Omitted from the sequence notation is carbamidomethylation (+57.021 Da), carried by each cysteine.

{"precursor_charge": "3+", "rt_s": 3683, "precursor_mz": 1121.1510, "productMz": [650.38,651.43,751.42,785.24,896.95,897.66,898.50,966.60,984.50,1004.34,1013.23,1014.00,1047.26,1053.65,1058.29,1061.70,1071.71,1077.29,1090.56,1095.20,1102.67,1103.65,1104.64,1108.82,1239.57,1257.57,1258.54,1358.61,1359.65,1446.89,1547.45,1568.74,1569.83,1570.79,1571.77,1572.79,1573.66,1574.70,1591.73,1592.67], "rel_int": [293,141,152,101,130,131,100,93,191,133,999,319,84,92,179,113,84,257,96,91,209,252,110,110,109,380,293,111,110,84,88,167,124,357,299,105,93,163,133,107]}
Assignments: {"896.95": "y(16)^2", "751.42": "b(7)", "1568.74": "b(14)", "1004.34": "y(18)^2 or b(27)-H2O^3", "1061.70": "y(19)^2 or b(19)^2", "1239.57": "y(11) or b(11)", "1569.83": "b(14) 13C"}
Top candidate: APKPEDIDEEDDDVPDLVEN[+0.9840]FDEASKNEAN selected as M+1 [very low, 15%] or APKPEDIDEEDDDVPDLVENFDEASKN[+0.9840]EAN selected as M+1 [very low, 15%]

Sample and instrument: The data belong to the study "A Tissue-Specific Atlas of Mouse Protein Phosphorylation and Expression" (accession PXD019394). The sample was sourced from Mus musculus. Part of a tissue atlas of mouse protein expression and phosphorylation across nine tissues. These runs hold brain protein expression profiled by GeLC-MS, with 12 gel slices, and testis phosphoproteome profiled by SCX fractionation and IMAC enrichment, with 12 fractions each injected twice. Sample conditions: run type: fraction series; material: brain; extract: whole proteome, in-gel tryptic digest; fraction: 11. Digested with trypsin. These are CID spectra acquired on LTQ Orbitrap. Fragment masses are of low resolution, good to about 0.5 m/z.